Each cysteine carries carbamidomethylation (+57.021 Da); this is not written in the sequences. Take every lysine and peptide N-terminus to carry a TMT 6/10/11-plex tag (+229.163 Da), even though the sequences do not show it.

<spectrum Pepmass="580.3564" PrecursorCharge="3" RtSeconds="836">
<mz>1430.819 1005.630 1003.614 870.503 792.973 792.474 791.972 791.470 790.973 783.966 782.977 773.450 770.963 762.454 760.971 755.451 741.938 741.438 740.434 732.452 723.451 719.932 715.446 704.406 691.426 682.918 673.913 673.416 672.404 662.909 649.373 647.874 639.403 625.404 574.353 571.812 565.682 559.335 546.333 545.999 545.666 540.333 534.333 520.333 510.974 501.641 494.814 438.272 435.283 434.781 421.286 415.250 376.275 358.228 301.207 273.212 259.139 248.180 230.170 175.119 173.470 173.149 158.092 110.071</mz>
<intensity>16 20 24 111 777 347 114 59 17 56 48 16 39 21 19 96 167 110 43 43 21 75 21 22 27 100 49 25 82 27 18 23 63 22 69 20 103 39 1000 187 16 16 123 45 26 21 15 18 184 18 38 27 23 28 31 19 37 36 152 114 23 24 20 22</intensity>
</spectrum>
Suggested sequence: AGGPKPTPLSVTR [99%]
Mods: only the fixed ones | Calculated monoisotopic mass: 1738.0507 Da | Precursor error: -1.9 ppm | Bond coverage: 10 of 12 | Source protein: Mitochondrial 2-oxoglutarate/malate carrier protein (CTHT_0042630, G0SAK7) | Residues: 60-72 | Taxon: Chaetomium thermophilum | Observed mass: 1738.047 Da | Order taken from the database: P4-K5, P8-L9
Interpreted peaks: y1-NH3 = 158.092; y1 = 175.119; intact tag = 230.170; y2-NH3 = 259.139; a1 = 273.212; b1 = 301.207; b2 = 358.228; b3 = 415.250; b5 2+ = 435.283; b7 2+ = 534.333; precursor-H2O 3+ = 574.353; b9 2+ = 639.403; y10 2+ = 662.909; y6 = 672.404; b10-H2O 2+ = 673.913; b10 2+ = 682.918; y11 2+ = 691.426; y12 2+ = 719.932; b11-H2O 2+ = 723.451; b11 2+ = 732.452; y7 = 773.450; b12 2+ = 782.977; y8 = 870.503

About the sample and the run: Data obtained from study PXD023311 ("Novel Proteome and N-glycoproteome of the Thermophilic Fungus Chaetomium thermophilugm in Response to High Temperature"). The sample derives from Thermochaetoides thermophila. Experimental condition: strain: CGMCC 3.17990; material: mycelium; medium: CCM medium; time: 3 days growth; temperature: 30, 50 and 55 °C mixed in one TMT set; fraction: 17. Proteolysis was carried out with trypsin. Acquisition details: instrument Q Exactive Plus, fragmentation HCD.